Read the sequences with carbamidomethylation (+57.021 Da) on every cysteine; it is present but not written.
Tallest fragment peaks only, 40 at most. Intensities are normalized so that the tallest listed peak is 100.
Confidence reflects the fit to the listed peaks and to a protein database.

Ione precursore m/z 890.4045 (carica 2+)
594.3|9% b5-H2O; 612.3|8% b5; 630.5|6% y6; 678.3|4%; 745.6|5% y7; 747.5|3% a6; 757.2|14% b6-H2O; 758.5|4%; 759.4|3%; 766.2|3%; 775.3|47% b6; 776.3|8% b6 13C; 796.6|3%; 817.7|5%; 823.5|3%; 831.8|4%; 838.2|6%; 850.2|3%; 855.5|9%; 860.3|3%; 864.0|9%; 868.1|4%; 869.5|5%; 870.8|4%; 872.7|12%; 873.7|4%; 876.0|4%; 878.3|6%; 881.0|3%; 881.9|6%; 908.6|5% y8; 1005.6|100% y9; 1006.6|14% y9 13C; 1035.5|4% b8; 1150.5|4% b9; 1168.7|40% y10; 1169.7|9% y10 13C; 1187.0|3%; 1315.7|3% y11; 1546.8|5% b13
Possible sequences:
* DFDSFYPYDPISVSK (high, 99%)
Modifications: none | Chemical formula: C84H114N16O27 | Precursor mass error: -5.3 ppm | Matched intensity: 72% | Bonds covered: 7 of 14 | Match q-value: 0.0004 | From protein: Iron(3+)-hydroxamate-binding protein YxeB (yxeB, P54941) | Protein's organism: Bacillus subtilis | Termini: one end was not made by the enzyme | Order taken from the database: D1-S4, P10-V13, S14-K15

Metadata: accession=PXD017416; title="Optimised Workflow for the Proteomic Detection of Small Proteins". Derived from Bacillus subtilis subsp. subtilis str. 168. Sample details: strain: 168 trp+; material: cells (intracellular proteins); extract: Lys-C digest; method: LTQ Orbitrap Elite, CID. Frag. method: CID. MS2 resolution: low (0.5 m/z tolerance).